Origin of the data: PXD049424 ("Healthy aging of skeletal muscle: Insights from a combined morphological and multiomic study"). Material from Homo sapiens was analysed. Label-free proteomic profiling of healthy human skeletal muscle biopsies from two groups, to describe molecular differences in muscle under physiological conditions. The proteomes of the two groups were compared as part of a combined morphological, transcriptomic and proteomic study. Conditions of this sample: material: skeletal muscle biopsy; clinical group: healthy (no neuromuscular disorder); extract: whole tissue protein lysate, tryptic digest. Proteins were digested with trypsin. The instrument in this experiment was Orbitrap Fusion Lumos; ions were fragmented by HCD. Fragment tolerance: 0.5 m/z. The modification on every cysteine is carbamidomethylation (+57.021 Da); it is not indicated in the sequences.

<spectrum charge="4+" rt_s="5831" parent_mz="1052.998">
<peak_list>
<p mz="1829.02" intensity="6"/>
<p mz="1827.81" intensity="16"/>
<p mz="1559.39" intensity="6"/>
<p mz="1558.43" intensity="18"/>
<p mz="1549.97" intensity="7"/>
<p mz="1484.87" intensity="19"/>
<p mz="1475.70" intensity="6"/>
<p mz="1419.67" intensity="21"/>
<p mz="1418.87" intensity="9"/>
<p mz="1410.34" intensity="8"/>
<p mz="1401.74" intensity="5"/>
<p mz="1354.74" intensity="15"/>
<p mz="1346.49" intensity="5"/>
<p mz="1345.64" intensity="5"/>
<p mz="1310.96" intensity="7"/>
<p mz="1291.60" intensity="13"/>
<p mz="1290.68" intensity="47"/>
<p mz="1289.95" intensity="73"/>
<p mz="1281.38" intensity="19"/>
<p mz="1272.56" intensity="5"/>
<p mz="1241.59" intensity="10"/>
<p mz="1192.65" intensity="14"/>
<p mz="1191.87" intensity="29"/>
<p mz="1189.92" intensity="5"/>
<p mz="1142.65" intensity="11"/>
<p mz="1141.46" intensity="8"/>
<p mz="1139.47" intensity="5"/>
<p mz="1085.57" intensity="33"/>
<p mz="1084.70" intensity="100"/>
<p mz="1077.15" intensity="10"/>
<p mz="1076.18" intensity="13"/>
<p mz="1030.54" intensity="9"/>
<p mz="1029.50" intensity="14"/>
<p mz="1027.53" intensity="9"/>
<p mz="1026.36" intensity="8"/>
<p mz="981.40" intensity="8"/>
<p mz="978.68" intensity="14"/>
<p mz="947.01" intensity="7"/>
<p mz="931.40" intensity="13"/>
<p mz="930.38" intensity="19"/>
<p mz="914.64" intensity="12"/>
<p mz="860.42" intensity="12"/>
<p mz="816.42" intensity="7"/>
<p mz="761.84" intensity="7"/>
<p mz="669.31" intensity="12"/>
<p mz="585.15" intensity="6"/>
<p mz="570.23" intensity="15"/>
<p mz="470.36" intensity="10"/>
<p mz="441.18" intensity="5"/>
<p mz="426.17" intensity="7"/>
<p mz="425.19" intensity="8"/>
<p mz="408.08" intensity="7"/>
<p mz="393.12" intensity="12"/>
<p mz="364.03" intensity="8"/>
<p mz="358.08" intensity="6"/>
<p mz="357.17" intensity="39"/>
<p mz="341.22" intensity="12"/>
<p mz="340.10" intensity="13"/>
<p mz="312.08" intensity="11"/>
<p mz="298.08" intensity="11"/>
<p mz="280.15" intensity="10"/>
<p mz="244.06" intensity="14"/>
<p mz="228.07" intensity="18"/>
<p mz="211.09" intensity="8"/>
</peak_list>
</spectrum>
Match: LNEIDFYEAFMEEPVTIPDKPNSEEEIVNFVEEHR 99%
Modifications: none
Molecular formula: C188H278N44O64S
Monoisotopic mass: 4207.9572 Da
Intensity explained: 53%
Cleavages seen: 17 of 34
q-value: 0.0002
Protein match: Calsequestrin-1 (CASQ1, P31415)
Location: 226-260
Taxon: Homo sapiens
Annotated peaks:
m/z 211.09: b2-NH3
m/z 228.07: b2
m/z 312.08: y2
m/z 340.10: b3-NH3
m/z 357.17: b3
m/z 358.08: b3 iso1
m/z 441.18: y3
m/z 470.36: b4
m/z 570.23: y4
m/z 585.15: b5
m/z 669.31: y5
m/z 816.42: y6
m/z 860.42: y22+++
m/z 914.64: y15++ or b15++
m/z 930.38: y7
m/z 931.40: y7 iso1
m/z 978.68: y16++
m/z 1029.50: y8
m/z 1030.54: y8 iso1
m/z 1084.70: y18++
m/z 1141.46: y19++
m/z 1142.65: y9
m/z 1191.87: y20++ or b20++
m/z 1289.95: y22++
m/z 1418.87: y24++
m/z 1827.81: y15 or b15